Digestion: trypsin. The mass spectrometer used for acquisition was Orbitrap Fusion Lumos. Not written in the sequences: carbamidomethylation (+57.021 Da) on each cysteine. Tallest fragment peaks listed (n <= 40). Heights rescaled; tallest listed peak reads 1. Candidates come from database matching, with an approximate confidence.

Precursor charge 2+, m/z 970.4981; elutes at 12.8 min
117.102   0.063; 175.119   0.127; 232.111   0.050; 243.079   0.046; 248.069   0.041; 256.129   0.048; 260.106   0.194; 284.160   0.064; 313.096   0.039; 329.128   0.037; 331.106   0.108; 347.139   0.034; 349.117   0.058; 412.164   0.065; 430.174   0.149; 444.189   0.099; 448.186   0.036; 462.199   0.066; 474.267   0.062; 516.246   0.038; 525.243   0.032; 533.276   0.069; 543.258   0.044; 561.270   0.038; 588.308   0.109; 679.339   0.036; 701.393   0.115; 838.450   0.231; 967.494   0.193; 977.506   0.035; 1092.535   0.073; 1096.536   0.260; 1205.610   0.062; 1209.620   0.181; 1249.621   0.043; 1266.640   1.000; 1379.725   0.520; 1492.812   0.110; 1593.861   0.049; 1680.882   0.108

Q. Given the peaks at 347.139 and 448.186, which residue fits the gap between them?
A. A difference of 101.047 is observed; it matches threonine (T), residue mass 101.048.

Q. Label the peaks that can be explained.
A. {"175.12": "y1", "474.27": "y4", "588.31": "y5", "701.39": "y6", "838.45": "y7", "967.49": "y8", "1096.54": "y9", "1209.62": "y10", "1266.64": "y11", "1379.73": "y12", "1492.81": "y13", "1593.86": "y14", "1680.88": "y15", "260.11": "b2", "347.14": "b3", "448.19": "b4", "561.27": "b5", "1249.62": "y11-NH3", "329.13": "b3-H2O", "430.17": "b4-H2O", "543.26": "b5-H2O", "232.11": "a2", "533.28": "a5", "248.07": "int(CS)", "331.11": "int(CST-H2O)", "349.12": "int(CST)", "462.20": "int(CSTL)"}

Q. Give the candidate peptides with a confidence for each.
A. VCSTLLGLEEHLNALDR
Assignment confidence: 0.99